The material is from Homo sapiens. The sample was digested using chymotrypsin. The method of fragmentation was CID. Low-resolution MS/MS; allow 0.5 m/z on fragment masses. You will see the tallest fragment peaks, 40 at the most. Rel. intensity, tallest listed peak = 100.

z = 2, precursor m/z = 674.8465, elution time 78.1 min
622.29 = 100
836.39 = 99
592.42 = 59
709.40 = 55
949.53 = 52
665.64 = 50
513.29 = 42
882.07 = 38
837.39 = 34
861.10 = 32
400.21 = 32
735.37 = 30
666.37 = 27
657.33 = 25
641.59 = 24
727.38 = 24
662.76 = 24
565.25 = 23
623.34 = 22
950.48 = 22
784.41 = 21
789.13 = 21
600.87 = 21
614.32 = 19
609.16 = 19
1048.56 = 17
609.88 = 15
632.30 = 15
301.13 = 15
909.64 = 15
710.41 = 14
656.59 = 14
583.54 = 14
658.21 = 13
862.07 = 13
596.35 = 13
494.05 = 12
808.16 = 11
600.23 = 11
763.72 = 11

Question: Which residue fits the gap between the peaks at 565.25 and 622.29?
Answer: Peak-to-peak difference 57.04; matches glycine (G), residue mass 57.02.

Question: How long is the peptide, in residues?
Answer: 12 residues long.

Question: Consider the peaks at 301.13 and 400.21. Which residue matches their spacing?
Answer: Between the peaks lies a gap of 99.08, matching valine (V), for which the residue mass is 99.07.

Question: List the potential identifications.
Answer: DGQVITIGNERF [confident]

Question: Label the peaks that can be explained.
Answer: b3 301.13, b4 400.21, b5 513.29, y4 565.25, b11²⁺ 592.42, b6-H2O 596.35, b6 614.32, y5 622.29, y5+i 623.34, precursor-H2O²⁺ 665.64, b7-H2O 709.40, b7 727.38, y6 735.37, b8 784.41, y7 836.39, y7+i 837.39, y8 949.53, y8+i 950.48, y9 1048.56

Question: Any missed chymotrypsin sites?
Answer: Zero missed sites.

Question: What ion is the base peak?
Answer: The peak at m/z 622.29 is y5: the last 5 residues (GNERF), charge 1+.

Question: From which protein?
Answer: Actin, cytoplasmic 2 (ACTG1, P63261), residues 244 to 255 (shared; other genes: 9).